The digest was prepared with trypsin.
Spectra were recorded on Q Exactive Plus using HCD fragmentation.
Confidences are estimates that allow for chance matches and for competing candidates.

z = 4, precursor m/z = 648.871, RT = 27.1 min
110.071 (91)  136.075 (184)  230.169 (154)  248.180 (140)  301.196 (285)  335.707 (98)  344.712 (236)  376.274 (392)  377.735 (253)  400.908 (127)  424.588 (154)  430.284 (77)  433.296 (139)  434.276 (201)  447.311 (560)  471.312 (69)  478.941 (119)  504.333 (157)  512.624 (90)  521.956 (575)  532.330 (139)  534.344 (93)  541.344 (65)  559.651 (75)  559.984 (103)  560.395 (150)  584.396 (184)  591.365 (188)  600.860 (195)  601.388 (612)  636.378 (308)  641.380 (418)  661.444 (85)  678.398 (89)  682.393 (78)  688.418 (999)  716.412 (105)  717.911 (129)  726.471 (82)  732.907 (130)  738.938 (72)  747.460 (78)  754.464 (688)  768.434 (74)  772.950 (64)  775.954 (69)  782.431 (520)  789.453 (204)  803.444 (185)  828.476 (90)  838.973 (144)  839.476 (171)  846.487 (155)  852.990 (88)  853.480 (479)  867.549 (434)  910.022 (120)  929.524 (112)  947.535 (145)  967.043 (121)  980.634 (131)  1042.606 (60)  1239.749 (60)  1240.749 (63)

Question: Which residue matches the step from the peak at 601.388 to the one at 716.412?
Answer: For a gap of 115.024, the match is aspartate (D), with residue mass 115.027.

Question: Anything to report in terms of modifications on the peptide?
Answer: Yes, report a TMT 6/10/11-plex tag on the N-terminus, a TMT 6/10/11-plex tag on K2 and a TMT 6/10/11-plex tag on K16.

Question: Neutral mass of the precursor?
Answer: Multiplying (m/z − 1.00728) by 4 gives a neutral mass of 2591.455 Da.

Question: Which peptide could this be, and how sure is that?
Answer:
* [TMT6plex]-FK[TMT6plex]ELSHAYEILSDPQK[TMT6plex] (0.99)

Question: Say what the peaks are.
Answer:
601.388 y3
521.956 b9+++
782.431 b9++
376.274 y1
636.378 b7++
301.196 y3++
600.860 b6++
803.444 y5
136.075 imm. Y
839.476 b10++ isotope
504.333 y2
424.588 b7+++
230.169 intact tag
838.973 b10++
532.330 b5++
717.911 b8++
400.908 b6+++
478.941 b8+++
716.412 y4
559.984 b10+++ isotope
110.071 imm. H
559.651 b10+++

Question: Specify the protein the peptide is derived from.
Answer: Mitochondrial protein import protein mas5-like protein (CTHT_0067190, G0SGQ5, Chaetomium thermophilum), residues 48 to 63.

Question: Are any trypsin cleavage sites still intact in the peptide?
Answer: The sequence shows 1: after K2.

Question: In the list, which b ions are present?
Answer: b5, b6, b7, b8, b9 and b10.